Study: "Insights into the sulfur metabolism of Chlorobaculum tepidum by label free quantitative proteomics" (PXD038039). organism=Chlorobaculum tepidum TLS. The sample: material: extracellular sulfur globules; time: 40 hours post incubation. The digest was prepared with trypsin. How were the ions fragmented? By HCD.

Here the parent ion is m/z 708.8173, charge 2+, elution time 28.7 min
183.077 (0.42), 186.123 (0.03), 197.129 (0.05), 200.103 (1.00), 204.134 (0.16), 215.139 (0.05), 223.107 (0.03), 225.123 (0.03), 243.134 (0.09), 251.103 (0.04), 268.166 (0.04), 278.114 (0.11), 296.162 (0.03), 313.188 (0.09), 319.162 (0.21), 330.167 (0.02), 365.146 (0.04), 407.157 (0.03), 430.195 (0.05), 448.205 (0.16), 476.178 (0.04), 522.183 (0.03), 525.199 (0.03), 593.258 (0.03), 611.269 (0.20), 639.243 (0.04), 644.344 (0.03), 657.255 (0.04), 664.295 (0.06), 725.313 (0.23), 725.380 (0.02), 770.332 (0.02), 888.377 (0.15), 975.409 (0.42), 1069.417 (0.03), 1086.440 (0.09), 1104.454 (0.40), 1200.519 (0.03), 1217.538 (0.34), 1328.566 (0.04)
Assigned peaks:
y2 204.134
y3 319.162
y4 448.205
y5 611.269
y6 725.313
y7 888.377
y8 975.409
y9 1104.454
y10 1217.538
b2 200.103
b3 313.188
y2-H2O 186.123
y4-H2O 430.195
y5-H2O 593.258
y9-H2O 1086.440
y10-NH3 1200.519
y11-NH3 1328.566
y11-H2O++ 664.295
b2-NH3 183.077
b3-NH3 296.162
internal IE-CO 215.139
internal SY-CO 223.107
internal IE-H2O 225.123
internal IE 243.134
internal SY 251.103
internal YN 278.114
internal IES 330.167
internal SYN 365.146
internal NYE 407.157
internal NYED 522.183
Best candidate: AQIESYNYEDGK (secure)
Elemental formula: C61H89N15O24 | Precursor mass error: -0.3 ppm | Intensity explained: 93% | Bond coverage: 9 of 11 | Source protein: Trigger factor (tig, Q8KB57) | Residues: 90-101 | Taxon: Chlorobaculum tepidum | Precursor neutral mass: 1415.620 Da | Order not fixed by the main ion series: A1-Q2, G11-K12